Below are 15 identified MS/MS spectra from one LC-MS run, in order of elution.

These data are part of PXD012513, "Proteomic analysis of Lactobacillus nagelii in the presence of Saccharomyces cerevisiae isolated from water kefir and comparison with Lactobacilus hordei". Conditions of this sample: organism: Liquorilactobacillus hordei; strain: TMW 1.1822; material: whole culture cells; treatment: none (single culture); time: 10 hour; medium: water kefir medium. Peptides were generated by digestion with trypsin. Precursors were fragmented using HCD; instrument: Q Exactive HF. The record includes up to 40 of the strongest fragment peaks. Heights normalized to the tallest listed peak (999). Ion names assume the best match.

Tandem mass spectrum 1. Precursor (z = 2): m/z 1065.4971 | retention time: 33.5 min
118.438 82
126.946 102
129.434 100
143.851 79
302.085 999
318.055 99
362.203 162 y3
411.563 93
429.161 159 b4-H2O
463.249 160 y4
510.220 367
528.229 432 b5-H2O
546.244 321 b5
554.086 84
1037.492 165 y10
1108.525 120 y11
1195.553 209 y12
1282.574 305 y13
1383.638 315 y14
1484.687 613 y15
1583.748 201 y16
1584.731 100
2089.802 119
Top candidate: ETESVVTTSSASNSSQATSQK at M+1
Probability correct: 90%
Chemical formula: C83H141N25O40
Share of listed intensity explained: 59%
Protein's organism: Liquorilactobacillus hordei

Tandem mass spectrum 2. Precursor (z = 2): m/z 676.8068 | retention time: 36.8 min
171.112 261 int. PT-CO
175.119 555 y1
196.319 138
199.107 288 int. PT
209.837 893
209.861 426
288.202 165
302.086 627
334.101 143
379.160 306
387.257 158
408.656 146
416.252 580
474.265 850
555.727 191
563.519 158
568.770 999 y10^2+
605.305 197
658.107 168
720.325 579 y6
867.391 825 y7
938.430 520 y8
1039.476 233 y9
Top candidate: ESPTAFN(deam)NQSTR
Probability correct: 90%
Could also be: ESPTAFNN(deam)QSTR (10%)
The fragments leave the site open.
Chemical formula: C55H85N17O23
Share of listed intensity explained: 45%
Protein's organism: Liquorilactobacillus hordei

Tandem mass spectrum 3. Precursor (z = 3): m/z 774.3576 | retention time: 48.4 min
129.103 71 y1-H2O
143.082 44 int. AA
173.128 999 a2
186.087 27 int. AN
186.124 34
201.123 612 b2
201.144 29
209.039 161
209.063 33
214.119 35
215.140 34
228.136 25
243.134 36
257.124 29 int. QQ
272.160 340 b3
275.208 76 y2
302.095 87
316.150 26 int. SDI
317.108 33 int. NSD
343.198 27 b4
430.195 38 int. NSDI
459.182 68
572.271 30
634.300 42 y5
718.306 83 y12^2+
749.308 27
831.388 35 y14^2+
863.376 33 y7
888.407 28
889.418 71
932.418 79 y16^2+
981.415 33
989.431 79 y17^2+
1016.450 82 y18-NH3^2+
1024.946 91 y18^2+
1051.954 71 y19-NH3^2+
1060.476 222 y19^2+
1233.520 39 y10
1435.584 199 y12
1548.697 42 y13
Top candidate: SLAANSDIISDNQQNDDDEKK at M+1
Probability correct: 99%
Chemical formula: C92H150N28O42
Share of listed intensity explained: 82%
Protein's organism: Liquorilactobacillus hordei

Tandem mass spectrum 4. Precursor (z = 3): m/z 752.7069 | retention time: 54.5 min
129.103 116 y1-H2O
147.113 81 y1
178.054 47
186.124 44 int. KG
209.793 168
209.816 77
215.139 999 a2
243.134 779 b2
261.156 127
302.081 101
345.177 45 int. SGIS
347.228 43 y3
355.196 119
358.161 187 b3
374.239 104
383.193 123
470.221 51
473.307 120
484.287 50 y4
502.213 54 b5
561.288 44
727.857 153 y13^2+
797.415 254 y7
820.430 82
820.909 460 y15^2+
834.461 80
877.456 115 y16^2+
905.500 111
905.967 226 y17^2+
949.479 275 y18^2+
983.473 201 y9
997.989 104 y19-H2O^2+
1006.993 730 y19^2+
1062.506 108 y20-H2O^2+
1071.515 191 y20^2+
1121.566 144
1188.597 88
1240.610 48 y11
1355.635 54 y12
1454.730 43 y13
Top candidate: LEDSGISVVDEKGEPSEHSLK at M+1
Probability correct: 99%
Chemical formula: C95H155N25O38
Share of listed intensity explained: 77%
Protein's organism: Liquorilactobacillus hordei

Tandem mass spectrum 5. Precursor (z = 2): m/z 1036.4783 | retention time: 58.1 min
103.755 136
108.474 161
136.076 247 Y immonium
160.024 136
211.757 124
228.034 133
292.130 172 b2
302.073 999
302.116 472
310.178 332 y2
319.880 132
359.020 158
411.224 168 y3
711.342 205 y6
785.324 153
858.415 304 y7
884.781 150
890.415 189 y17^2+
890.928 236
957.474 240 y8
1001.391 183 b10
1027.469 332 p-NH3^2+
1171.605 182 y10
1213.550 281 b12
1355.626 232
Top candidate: YQGGDNAGHTIVFNGETYK at M+1
Probability correct: 90%
Chemical formula: C91H131N25O31
Share of listed intensity explained: 47%
Protein's organism: Liquorilactobacillus hordei

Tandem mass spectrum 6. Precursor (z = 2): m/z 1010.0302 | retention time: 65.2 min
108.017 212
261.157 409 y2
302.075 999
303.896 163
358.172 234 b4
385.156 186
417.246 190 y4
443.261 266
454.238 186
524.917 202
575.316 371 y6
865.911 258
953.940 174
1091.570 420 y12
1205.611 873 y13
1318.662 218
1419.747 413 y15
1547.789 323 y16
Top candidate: VNSGIQTLNGSTGTLASGVNK at M+1
Probability correct: 90%
Chemical formula: C83H144N26O32
Share of listed intensity explained: 53%
Protein's organism: Liquorilactobacillus hordei

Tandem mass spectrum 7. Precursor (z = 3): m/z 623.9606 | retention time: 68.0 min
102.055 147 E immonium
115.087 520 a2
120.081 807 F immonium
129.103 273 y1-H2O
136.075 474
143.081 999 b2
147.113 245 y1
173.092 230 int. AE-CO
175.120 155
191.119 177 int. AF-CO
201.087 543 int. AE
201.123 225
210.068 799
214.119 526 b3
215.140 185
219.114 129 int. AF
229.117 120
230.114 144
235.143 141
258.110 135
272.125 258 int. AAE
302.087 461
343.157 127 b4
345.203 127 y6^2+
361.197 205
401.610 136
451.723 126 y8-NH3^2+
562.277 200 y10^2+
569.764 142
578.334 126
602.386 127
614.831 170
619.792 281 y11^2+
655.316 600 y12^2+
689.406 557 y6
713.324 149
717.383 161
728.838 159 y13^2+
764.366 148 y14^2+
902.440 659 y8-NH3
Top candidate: AAAEAFAN(deam)GFDDGPLM(ox)KK
Probability correct: 98%
Chemical formula: C82H124N20O28S
Share of listed intensity explained: 66%
Protein's organism: Liquorilactobacillus hordei

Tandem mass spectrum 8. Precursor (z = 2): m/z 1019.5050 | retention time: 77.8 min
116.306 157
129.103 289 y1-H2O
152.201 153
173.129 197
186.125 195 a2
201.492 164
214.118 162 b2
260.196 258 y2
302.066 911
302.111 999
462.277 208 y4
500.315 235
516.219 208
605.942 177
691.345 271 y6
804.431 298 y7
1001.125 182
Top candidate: NVDEEKNYQILNDAMIK at M+1
Probability correct: 90%
Chemical formula: C87H141N23O31S
Share of listed intensity explained: 33%
Protein's organism: Liquorilactobacillus hordei

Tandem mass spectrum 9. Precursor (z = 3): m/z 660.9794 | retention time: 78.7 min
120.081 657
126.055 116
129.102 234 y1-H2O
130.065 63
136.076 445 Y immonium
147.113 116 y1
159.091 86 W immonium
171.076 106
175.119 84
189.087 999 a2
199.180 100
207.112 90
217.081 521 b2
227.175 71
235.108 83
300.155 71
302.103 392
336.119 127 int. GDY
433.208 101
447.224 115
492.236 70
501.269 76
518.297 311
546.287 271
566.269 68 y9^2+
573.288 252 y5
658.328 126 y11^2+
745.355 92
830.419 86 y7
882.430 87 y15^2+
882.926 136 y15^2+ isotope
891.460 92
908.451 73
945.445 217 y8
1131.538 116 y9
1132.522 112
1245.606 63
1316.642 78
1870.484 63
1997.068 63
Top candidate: SEGDYIALWDEKPAEEK at M+1
Probability correct: 90%
Chemical formula: C88H130N20O32
Share of listed intensity explained: 51%
Protein's organism: Liquorilactobacillus hordei

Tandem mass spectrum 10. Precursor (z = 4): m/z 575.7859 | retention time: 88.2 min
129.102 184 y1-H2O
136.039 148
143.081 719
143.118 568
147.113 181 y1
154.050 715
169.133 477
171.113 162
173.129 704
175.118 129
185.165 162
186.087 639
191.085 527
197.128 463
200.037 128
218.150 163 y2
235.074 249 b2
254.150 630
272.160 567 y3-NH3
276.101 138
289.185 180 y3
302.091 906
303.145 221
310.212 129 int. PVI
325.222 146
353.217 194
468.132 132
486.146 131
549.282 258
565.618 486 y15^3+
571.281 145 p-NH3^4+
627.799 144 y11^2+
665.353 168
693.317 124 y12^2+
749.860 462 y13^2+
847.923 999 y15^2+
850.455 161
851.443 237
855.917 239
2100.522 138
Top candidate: SM(ox)GITVPVIMHLDHGNYEAAK at M+1
Probability correct: 90%
Chemical formula: C100H159N27O31S2
Share of listed intensity explained: 30%
Protein's organism: Liquorilactobacillus hordei

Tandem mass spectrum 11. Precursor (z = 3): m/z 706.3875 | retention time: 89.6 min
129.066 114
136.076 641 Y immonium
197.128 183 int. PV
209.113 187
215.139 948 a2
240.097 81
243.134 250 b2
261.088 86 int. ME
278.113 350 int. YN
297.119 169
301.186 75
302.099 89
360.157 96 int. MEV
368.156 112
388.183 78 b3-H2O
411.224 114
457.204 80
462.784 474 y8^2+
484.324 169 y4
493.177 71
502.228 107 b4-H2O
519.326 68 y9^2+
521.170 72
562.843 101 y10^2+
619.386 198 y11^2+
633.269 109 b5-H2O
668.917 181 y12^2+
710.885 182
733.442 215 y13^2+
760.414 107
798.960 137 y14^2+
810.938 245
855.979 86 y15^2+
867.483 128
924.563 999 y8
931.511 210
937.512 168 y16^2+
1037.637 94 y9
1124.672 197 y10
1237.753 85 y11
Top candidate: EIYNMEVISIPTNKPVLR at M+1
Probability correct: 99%
Chemical formula: C95H158N24O28S
Share of listed intensity explained: 75%
Protein's organism: Liquorilactobacillus hordei

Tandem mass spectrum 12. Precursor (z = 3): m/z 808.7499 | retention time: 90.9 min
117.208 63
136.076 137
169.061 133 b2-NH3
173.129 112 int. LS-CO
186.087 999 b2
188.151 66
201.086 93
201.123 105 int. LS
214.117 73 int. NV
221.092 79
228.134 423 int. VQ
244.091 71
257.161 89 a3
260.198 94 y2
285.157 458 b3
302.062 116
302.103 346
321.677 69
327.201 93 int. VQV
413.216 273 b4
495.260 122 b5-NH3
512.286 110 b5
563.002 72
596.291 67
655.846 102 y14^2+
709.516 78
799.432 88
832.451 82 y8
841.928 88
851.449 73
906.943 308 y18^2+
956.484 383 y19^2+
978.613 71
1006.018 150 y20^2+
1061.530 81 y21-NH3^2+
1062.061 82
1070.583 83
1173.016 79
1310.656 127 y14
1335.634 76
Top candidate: ANVQVVMEELGGGGHLSNAATQLK at M+1
Probability correct: 90%
Chemical formula: C102H171N31O35S
Share of listed intensity explained: 69%
Protein's organism: Liquorilactobacillus hordei

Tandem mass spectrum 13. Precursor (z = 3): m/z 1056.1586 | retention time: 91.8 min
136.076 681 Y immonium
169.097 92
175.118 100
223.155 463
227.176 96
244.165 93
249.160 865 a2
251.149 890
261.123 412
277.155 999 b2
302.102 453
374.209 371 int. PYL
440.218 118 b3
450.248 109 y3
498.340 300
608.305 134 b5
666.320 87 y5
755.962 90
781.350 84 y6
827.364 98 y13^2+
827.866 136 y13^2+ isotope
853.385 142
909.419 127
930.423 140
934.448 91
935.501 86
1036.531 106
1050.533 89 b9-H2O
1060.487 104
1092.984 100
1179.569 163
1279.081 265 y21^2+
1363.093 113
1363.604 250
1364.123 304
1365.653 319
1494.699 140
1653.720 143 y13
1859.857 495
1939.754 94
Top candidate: IYYPAPYLSNDTIPYYQSAYDTDM(ox)RK at M+2
Probability correct: 85%
Chemical formula: C145H206N32O46S
Share of listed intensity explained: 42%
Protein's organism: Liquorilactobacillus hordei

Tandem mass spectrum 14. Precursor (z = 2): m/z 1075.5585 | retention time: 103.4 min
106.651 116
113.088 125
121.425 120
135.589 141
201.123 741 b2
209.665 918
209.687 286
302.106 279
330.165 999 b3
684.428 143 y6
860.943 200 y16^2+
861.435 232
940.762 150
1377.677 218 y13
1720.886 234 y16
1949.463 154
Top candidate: SIEVPVFSM(ox)GTDVSPVEIVK at M+1
Probability correct: 90%
Chemical formula: C96H157N21O32S
Share of listed intensity explained: 50%
Protein's organism: Liquorilactobacillus hordei

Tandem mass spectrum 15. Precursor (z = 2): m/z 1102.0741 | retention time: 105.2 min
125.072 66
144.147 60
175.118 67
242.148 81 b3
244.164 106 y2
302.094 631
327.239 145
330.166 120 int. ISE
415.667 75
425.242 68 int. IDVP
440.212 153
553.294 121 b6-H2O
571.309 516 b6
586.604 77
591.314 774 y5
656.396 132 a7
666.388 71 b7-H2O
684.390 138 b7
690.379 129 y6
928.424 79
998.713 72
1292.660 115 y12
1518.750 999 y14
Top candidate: LAGISELPEGMSVIDVPSYPK at M+1
Probability correct: 90%
Chemical formula: C99H160N22O32S
Share of listed intensity explained: 70%
Protein's organism: Liquorilactobacillus hordei